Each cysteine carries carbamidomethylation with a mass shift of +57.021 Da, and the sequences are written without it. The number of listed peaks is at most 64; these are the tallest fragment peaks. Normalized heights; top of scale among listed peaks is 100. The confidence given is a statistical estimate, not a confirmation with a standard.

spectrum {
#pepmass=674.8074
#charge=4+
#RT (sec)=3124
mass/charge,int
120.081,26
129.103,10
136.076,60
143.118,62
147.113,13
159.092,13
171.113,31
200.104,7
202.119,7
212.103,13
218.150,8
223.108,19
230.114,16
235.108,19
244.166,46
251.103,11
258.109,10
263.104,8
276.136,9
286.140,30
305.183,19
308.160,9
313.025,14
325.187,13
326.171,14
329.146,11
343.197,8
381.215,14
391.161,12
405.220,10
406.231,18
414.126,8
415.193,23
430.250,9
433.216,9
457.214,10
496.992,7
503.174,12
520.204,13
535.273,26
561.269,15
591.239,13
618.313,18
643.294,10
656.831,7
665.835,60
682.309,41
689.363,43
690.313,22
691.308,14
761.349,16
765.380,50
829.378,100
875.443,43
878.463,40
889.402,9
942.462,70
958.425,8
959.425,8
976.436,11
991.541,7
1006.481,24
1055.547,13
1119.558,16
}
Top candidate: AVDFQEAQSYADDNSLLFM(+15.99)ETSAK
How sure: 99%
Other contenders: none close
Mods: oxidation on M19
Calculated mass: 2695.1959 Da
Mass error: +1.7 ppm
Share of listed intensity explained: 66%
Protein: Ras-related protein Rab-5A (RAB5A, P20339)
Position in protein: 142-165
Species: Homo sapiens
Precursor neutral mass: 2695.200 Da
Annotated peaks:
y(1) +K 147.113
y(2) +A 218.150
y(3) +S 305.183
y(4) +T 406.231
y(5) +E 535.273
y(6) +M(+15.99) 682.309
y(7) +F 829.378
y(7)^2+ 415.193
y(8) +L 942.462
y(9) +L 1055.547
b(2) +AV 171.113
b(3) +D 286.140
b(5) +FQ 561.269
b(6) +E 690.313
b(7) +A 761.349
b(8) +Q 889.402
b(9) +S 976.436
y(1)-18 129.103
y(6)-64 618.313
y(7)-64 765.380
y(8)-64 878.463
b(9)-18 958.425
a(2) 143.118
int AQ 200.104
int SY-28 223.108
int QE-28 230.114
int YA 235.108
int SY 251.103
int QE 258.109
int DF 263.104
int FQ 276.136
int QEA 329.146
int DFQ 391.161
int DFQE 520.204
F immonium 120.081
Y immonium 136.076
b(9)-18 13C 959.425

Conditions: Organism(s): Homo sapiens. The proteins were cleaved with trypsin. Method used for fragmentation: HCD.